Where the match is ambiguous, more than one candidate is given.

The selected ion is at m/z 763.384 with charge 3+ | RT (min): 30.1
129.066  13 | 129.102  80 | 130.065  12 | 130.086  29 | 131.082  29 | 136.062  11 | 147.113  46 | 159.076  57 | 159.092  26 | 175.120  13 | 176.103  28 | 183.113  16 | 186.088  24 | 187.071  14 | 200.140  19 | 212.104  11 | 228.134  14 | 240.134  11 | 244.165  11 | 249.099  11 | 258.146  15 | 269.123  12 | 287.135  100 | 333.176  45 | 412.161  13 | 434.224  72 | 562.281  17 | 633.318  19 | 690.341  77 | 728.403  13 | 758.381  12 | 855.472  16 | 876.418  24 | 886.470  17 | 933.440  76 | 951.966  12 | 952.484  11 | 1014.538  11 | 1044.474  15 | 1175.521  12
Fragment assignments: 147.113 y1 | 333.176 y3 | 434.224 y4 | 562.281 y5 | 633.318 y6 | 690.341 y7 | 876.418 y8 | 933.440 y9 | 951.966 y17++ | 159.076 b2 | 287.135 b3 | 758.381 b7 | 886.470 b8 | 1014.538 b9 | 129.102 y1-H2O | 130.086 y1-NH3 | 258.146 y2-H2O | 1044.474 y10-NH3 | 269.123 b3-H2O | 131.082 a2 | 129.066 int. GA | 186.088 int. GQ | 187.071 int. GE | 200.140 int. QV-CO | 228.134 int. QV | 159.092 immonium W
Hits:
  TGQVDTRKQVNQGWGAQTGEK [0.99]
Elemental formula: C95H154N32O34 | Theoretical neutral mass: 2287.1305 Da | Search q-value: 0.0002 | Residues whose order the peaks leave open: T1-G2, D5-R7, V10-Q12, G19-E20

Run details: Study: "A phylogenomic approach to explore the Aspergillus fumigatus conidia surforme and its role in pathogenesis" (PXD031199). The protein sample was treated with trypsin for digestion. Spectra were acquired on Q Exactive HF.